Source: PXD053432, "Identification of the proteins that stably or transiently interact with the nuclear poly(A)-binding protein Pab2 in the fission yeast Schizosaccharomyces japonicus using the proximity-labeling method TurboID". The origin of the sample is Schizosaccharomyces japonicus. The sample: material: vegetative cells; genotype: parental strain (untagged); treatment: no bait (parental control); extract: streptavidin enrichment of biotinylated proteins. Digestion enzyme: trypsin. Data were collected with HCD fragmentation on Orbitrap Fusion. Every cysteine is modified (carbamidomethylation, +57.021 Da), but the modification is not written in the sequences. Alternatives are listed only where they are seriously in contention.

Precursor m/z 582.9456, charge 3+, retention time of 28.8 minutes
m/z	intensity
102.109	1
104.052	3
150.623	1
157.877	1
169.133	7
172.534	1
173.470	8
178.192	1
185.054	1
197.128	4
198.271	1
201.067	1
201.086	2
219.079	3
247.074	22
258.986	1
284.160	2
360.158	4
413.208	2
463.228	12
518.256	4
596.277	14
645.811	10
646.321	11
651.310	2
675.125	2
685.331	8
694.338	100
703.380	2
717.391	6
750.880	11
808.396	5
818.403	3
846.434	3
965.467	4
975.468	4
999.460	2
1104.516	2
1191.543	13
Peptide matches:
1) MDIPVSEEEAKENAGK [near certain, 99%]
Mods: none
Molecular formula: C72H119N19O29S
Theoretical neutral mass: 1745.8142 Da
Mass error: +0.5 ppm
Bonds covered: 10 of 15
Protein: Reticulon-like protein (rtn1, B6JZ25)
Protein positions: 157-172
Peak assignments:
102.109	1	?
104.052	3	imm(M)
150.623	1	?
157.877	1	?
169.133	7	internal-PV-CO
172.534	1	?
173.470	8	?
178.192	1	?
185.054	1	?
197.128	4	internal-PV
198.271	1	?
201.067	1	?
201.086	2	internal-EA
219.079	3	a2
247.074	22	b2
258.986	1	?
284.160	2	internal-PVS
360.158	4	b3
413.208	2	?
463.228	12	y13^3
518.256	4	y5
596.277	14	y11^2
645.811	10	y12^2
646.321	11	?
651.310	2	?
675.125	2	?
685.331	8	y13-H2O^2
694.338	100	y13^2
703.380	2	?
717.391	6	y7
750.880	11	y14^2
808.396	5	y15^2
818.403	3	?
846.434	3	y8
965.467	4	?
975.468	4	y9
999.460	2	?
1104.516	2	y10
1191.543	13	y11